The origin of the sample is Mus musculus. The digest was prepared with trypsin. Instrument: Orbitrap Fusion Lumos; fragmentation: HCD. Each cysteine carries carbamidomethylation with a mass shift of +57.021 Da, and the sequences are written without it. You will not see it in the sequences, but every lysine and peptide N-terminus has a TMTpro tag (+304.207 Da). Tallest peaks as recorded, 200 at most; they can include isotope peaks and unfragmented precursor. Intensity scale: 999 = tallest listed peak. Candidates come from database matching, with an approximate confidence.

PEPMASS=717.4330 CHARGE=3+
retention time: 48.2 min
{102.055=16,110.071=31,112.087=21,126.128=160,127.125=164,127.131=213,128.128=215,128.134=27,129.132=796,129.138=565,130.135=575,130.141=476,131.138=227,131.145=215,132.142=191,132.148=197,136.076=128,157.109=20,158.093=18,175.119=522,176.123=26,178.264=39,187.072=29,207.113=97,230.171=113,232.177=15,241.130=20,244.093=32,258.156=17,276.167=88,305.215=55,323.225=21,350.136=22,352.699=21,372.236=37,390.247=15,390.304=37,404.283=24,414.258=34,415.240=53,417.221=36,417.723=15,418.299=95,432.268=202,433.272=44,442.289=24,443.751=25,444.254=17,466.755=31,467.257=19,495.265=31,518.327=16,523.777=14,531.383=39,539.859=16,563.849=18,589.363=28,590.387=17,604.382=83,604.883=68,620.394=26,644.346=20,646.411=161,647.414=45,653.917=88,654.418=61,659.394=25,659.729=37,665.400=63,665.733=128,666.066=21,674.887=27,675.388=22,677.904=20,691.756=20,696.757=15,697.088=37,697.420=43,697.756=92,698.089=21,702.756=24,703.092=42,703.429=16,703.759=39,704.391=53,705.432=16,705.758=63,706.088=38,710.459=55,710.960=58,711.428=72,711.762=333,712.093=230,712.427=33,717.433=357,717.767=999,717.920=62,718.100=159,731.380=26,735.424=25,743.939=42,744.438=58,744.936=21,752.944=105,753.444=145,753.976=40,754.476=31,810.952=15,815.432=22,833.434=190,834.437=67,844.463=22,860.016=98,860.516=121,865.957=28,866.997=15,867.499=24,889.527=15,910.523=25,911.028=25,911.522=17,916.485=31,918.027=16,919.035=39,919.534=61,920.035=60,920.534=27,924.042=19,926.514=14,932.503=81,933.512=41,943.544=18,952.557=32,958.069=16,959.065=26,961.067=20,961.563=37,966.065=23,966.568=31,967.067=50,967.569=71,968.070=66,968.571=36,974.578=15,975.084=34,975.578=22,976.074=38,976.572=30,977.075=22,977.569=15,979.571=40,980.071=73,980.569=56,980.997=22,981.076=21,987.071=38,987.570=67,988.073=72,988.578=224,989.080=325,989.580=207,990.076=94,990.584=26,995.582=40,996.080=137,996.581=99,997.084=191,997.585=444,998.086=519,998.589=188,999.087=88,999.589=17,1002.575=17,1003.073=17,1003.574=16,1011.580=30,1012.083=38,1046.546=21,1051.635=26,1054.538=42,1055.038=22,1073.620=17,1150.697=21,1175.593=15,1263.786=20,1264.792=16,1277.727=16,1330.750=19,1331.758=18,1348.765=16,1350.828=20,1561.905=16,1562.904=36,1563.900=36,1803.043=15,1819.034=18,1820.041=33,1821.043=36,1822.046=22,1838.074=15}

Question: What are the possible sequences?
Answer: LIDKEVISPDTRR (prob. 0.99)

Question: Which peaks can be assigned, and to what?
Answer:
ion	m/z
immonium E	102.06
immonium R-NH3	112.09
tag reporter	126.13
tag reporter	127.13
tag reporter	127.13
tag reporter	128.13
tag reporter	128.13
tag reporter	129.13
tag reporter	129.14
tag reporter	130.14
tag reporter	130.14
tag reporter	131.14
tag reporter	131.15
tag reporter	132.14
tag reporter	132.15
y1-H2O	157.11
y1-NH3	158.09
y1	175.12
y1 M+1	176.12
intact tag	305.22
a1	390.30
y3-H2O	414.26
y3-NH3	415.24
b1	418.30
y3	432.27
y3 M+1	433.27
b2	531.38
b4²⁺	539.86
b5²⁺	604.38
b5²⁺ M+1	604.88
y5	644.35
b3	646.41
b3 M+1	647.41
b6²⁺	653.92
b6²⁺ M+1	654.42
b7²⁺	710.46
b7²⁺ M+1	710.96
parent-H2O³⁺	711.43
parent-NH3³⁺	711.76
parent-NH3³⁺ M+1	712.09
parent-NH3³⁺ M+2	712.43
parent³⁺	717.43
y6	731.38
y10-H2O²⁺	743.94
y10-H2O²⁺ M+1	744.44
y10-H2O²⁺ M+2	744.94
y10²⁺	752.94
y10²⁺ M+1	753.44
b8²⁺	753.98
b8²⁺ M+1	754.48
y7	844.46
b10²⁺	860.02
b10²⁺ M+1	860.52
y12²⁺	867.00
y12²⁺ M+1	867.50
y8-NH3	926.51
b12-NH3²⁺	980.07
b12-NH3²⁺ M+1	980.57
b12-NH3²⁺ M+2	981.08
b11-NH3	1803.04

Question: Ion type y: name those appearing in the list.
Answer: y1, y3, y5, y6, y7, y10 and y12.